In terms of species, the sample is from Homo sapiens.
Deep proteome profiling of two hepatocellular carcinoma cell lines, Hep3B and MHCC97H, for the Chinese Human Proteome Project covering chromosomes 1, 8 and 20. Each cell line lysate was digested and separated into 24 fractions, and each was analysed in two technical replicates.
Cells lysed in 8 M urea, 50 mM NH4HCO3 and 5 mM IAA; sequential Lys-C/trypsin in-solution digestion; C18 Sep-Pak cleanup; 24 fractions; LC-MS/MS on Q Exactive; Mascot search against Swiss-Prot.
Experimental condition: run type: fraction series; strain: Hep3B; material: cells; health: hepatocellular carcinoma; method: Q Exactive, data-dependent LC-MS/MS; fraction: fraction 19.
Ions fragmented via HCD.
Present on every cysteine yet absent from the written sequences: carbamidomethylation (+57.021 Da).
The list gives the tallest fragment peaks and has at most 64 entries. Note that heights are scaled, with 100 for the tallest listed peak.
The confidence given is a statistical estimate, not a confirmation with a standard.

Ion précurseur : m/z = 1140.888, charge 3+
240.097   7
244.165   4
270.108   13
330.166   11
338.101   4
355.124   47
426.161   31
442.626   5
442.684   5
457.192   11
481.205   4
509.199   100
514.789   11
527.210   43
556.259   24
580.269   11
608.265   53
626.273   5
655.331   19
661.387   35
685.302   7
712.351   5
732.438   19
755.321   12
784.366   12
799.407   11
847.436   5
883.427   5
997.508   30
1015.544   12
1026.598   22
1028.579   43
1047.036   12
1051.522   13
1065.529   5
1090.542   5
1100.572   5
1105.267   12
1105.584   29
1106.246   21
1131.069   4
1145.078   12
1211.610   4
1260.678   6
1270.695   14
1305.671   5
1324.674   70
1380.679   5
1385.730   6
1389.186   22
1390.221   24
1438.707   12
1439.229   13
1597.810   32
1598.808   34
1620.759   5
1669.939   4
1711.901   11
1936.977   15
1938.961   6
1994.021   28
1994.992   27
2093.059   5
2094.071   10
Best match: Q[+0.9840]QDATVEPETEVVGPELPDDLEPQAAPTSTKK, probable, 85%
Modified residues: deamidation on Q1 | Molecular formula: C146H234N36O58 | Backbone bonds with an ion: 13 of 31 | Protein match: DNA-directed RNA polymerase I subunit RPA34 (POLR1G, O15446) | Neutral mass: 3419.642 Da | Order not shown by the fragments: Q1-T5, P8-E9, T10-V12, P15-L17, P18-D19, L21-E22, P23-A25, P27-K32
Assignments:
| m/z | ion |
|---|---|
| 661.387 | y(6) |
| 732.438 | y(7) |
| 1028.579 | y(10) |
| 514.789 | y(10)^2 |
| 1270.695 | y(12) |
| 1385.730 | y(13) |
| 1597.810 | y(15) |
| 799.407 | y(15)^2 |
| 1936.977 | y(18) |
| 1994.021 | y(19) |
| 997.508 | y(19)^2 |
| 2093.059 | y(20) |
| 1047.036 | y(20)^2 |
| 1211.610 | y(23)^2 |
| 1324.674 | y(25)^2 |
| 1389.186 | y(26)^2 |
| 1438.707 | y(27)^2 |
| 847.436 | y(16)-NH3^2 |
| 1380.679 | y(26)-NH3^2 |
| 240.097 | b(2)-H2O |
| 355.124 | b(3)-H2O |
| 426.161 | b(4)-H2O |
| 527.210 | b(5)-H2O |
| 626.273 | b(6)-H2O |
| 755.321 | b(7)-H2O |
| 330.166 | TVE internal |
| 457.192 | EPET internal |
| 556.259 | PETEV internal |
| 655.331 | PETEVV internal |
| 1598.808 | y(15) iso1 |
| 2094.071 | y(20) iso1 |